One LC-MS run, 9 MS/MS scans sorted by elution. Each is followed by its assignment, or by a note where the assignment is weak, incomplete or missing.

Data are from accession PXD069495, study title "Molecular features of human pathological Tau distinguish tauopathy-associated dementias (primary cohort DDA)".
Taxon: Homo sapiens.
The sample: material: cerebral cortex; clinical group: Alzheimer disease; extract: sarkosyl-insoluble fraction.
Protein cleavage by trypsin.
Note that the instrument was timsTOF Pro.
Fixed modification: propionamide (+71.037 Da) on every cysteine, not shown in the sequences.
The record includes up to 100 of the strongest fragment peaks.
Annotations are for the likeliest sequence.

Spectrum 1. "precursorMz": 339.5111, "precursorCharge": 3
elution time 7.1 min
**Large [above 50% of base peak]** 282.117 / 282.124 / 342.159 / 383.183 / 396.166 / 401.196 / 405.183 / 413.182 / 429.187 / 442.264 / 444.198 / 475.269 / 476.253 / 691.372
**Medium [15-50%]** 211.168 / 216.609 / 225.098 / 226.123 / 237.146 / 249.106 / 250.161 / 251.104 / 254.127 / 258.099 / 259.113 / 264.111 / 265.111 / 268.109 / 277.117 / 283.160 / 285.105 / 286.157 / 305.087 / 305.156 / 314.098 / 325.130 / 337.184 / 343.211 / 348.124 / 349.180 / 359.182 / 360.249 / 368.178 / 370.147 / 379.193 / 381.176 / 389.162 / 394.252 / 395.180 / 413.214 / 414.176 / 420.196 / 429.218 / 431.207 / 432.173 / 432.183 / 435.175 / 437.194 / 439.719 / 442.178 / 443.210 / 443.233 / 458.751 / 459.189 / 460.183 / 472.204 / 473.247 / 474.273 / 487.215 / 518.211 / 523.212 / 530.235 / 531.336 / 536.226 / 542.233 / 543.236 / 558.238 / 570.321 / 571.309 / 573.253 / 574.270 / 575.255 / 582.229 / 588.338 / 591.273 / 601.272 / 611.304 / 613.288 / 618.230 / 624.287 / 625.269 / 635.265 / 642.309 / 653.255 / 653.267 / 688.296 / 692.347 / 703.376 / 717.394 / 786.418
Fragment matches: no ion series assigned
What it could be: unknown

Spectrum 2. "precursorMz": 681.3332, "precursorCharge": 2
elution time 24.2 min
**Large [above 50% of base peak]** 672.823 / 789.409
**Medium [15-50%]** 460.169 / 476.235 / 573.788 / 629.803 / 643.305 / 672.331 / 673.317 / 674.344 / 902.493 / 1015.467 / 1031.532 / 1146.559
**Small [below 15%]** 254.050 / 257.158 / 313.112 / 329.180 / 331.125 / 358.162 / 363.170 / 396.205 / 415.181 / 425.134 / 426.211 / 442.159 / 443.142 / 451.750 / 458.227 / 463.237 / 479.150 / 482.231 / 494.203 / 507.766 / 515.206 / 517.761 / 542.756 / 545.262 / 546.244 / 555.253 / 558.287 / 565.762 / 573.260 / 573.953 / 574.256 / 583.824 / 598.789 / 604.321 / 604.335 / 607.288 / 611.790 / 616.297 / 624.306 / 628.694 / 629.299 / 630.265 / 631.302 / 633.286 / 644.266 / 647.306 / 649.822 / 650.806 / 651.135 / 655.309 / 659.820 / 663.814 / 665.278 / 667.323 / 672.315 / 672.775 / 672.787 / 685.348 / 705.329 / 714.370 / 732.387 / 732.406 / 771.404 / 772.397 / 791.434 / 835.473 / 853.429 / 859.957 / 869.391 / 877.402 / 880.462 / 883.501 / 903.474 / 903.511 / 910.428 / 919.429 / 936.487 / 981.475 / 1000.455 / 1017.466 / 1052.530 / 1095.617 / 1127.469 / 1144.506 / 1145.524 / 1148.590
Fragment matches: no ion series assigned
What it could be: unknown

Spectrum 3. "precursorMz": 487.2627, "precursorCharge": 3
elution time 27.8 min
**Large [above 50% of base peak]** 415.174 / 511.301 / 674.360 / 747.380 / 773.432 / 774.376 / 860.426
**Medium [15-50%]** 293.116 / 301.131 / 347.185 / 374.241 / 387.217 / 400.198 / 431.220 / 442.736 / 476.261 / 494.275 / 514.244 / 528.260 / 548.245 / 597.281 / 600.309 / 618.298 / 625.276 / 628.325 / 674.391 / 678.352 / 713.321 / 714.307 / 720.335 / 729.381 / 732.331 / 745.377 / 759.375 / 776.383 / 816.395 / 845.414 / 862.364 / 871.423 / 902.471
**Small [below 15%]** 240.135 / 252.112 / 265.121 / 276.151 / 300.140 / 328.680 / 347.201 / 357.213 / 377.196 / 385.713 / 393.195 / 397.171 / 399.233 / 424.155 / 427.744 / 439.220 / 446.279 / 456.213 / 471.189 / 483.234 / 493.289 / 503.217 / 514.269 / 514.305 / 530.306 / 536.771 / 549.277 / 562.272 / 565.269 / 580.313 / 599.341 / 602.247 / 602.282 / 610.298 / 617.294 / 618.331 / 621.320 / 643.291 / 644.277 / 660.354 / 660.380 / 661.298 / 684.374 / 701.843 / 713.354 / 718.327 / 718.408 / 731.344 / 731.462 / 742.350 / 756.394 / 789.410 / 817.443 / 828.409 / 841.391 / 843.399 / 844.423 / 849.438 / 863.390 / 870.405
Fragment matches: no ion series assigned
What it could be: unknown

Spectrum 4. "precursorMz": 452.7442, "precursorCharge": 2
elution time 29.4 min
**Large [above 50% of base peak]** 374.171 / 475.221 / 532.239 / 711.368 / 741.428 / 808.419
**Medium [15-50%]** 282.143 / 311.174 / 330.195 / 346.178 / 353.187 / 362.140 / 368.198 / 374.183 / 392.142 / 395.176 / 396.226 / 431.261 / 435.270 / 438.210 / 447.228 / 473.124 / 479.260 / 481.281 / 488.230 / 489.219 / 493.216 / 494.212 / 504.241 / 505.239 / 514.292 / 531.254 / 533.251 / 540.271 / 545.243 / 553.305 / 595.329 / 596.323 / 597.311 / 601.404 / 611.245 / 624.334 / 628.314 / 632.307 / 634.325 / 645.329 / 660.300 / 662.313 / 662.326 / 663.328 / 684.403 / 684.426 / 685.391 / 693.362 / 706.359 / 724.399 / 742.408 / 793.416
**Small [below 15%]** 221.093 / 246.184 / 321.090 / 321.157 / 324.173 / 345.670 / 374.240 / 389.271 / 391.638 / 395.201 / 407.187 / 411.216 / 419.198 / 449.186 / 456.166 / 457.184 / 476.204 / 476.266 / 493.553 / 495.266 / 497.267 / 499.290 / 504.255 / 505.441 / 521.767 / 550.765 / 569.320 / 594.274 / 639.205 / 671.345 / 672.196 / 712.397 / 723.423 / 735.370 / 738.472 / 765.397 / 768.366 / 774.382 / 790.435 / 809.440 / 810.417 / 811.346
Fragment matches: no ion series assigned
What it could be: no peptide assigned

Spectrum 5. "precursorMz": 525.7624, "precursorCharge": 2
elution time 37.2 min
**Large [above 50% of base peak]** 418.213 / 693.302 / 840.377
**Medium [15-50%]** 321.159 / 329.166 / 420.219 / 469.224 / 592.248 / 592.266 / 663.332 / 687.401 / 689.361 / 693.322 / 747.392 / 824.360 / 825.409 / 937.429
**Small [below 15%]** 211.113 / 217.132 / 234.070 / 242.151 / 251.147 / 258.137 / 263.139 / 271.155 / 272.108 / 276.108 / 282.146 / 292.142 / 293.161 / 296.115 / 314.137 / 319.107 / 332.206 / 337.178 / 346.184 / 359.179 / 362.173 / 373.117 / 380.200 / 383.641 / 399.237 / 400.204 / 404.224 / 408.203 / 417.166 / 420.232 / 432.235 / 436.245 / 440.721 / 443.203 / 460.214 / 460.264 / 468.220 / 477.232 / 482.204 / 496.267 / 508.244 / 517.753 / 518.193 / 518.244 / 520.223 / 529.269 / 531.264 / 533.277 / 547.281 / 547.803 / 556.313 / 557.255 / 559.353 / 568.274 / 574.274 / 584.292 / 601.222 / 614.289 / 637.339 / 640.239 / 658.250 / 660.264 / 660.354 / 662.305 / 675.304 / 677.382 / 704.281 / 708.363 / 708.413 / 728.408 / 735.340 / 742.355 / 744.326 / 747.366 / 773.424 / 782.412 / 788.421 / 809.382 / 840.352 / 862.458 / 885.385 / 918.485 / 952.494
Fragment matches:
- 321.159: y2
- 418.213: y3
- 592.266: y4
- 693.302: y5
- 840.377: y6
- 937.429: y7
- 469.224: y7^2
- 400.204: y3-H2O
- 675.304: y5-H2O
- 460.214: y7-H2O^2
- 520.223: internal PFTC
What it could be:
1. IPFTCPCK	95%
Bond coverage: 6 of 7
Order not shown by the fragments: C7-K8

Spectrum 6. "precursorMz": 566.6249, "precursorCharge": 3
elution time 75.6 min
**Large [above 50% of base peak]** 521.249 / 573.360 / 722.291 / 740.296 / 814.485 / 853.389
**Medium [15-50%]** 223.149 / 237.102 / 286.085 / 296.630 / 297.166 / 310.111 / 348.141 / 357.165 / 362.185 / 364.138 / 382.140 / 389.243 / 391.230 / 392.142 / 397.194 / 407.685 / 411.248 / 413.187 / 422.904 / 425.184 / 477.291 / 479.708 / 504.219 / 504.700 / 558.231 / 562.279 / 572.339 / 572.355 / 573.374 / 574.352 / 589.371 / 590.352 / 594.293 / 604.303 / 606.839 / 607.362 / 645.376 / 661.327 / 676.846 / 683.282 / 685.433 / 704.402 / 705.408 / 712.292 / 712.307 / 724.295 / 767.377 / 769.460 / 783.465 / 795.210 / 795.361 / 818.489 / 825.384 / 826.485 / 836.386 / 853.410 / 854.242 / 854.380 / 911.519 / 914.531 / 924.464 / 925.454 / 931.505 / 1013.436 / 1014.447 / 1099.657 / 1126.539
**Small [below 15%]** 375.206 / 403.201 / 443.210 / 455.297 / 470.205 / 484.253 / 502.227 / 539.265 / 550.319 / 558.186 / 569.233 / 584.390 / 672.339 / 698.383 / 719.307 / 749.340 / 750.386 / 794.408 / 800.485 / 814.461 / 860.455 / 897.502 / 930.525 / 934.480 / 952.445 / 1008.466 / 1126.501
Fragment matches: no ion series assigned
What it could be: none found

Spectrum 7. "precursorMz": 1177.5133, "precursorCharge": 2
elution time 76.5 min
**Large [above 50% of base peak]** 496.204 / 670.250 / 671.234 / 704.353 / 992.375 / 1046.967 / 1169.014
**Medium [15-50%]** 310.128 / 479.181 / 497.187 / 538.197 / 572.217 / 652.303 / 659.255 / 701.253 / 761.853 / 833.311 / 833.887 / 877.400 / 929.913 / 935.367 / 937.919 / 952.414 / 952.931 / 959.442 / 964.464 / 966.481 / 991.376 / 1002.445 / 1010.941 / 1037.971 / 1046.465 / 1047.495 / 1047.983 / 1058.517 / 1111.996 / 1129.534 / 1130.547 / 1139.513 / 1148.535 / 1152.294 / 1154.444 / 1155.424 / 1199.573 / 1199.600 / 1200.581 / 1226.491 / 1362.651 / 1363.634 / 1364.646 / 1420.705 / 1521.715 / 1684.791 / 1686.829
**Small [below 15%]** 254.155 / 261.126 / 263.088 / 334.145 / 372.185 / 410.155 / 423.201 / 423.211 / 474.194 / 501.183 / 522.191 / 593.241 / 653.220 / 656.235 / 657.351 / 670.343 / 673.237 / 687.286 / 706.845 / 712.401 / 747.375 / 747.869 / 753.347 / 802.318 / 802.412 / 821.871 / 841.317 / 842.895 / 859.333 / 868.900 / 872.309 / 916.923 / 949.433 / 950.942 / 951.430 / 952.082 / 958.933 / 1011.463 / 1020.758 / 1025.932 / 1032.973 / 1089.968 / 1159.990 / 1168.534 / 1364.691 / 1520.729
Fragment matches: no ion series assigned
What it could be: no peptide assigned

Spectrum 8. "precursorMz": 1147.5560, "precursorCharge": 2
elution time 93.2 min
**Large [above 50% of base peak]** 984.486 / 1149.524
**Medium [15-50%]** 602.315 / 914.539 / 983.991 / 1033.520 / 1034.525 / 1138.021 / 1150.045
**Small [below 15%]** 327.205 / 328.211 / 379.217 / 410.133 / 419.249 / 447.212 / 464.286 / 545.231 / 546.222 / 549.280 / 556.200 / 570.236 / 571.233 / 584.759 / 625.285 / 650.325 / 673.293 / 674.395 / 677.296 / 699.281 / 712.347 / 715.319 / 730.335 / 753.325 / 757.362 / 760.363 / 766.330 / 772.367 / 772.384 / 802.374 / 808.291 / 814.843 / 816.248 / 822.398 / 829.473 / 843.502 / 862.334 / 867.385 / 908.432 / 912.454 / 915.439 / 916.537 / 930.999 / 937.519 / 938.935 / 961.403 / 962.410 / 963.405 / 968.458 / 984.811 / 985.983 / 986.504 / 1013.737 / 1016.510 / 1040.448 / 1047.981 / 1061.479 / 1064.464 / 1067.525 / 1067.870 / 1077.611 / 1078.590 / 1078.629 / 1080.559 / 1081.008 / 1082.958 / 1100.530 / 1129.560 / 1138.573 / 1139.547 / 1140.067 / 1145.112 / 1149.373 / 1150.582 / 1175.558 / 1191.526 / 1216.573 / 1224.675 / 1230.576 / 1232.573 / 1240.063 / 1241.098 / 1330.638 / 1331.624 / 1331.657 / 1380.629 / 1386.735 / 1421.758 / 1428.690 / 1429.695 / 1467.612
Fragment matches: no ion series assigned
What it could be: no reliable match
Seems to contain ions of: VQVPNCDEIFYAGTGNLLLR/2 at m/z 1147.09, with b3 327.205, b6 712.347, y8 843.502, y9 914.539, y10 1077.611, b10 1216.573, y11 1224.675

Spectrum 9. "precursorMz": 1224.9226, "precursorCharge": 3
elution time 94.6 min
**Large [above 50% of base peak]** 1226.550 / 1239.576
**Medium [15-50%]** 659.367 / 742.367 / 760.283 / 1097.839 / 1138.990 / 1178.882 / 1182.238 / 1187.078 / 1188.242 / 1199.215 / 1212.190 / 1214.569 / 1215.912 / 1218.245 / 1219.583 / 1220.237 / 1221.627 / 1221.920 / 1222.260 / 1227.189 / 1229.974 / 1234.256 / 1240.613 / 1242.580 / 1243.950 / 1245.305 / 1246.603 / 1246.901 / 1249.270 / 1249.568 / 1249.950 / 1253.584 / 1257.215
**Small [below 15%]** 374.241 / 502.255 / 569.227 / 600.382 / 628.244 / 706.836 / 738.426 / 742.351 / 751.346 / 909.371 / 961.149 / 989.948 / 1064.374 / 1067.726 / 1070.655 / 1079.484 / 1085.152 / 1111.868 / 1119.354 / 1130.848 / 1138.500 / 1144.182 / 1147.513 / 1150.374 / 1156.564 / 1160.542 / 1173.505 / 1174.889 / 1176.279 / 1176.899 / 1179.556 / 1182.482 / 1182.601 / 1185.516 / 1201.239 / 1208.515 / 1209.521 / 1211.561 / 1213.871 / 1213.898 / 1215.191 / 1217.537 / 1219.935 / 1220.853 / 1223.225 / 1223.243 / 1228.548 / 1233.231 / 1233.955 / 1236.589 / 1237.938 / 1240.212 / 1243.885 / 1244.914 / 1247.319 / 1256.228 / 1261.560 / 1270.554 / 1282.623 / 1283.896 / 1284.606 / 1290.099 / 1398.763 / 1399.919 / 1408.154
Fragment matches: no ion series assigned
What it could be: no reliable match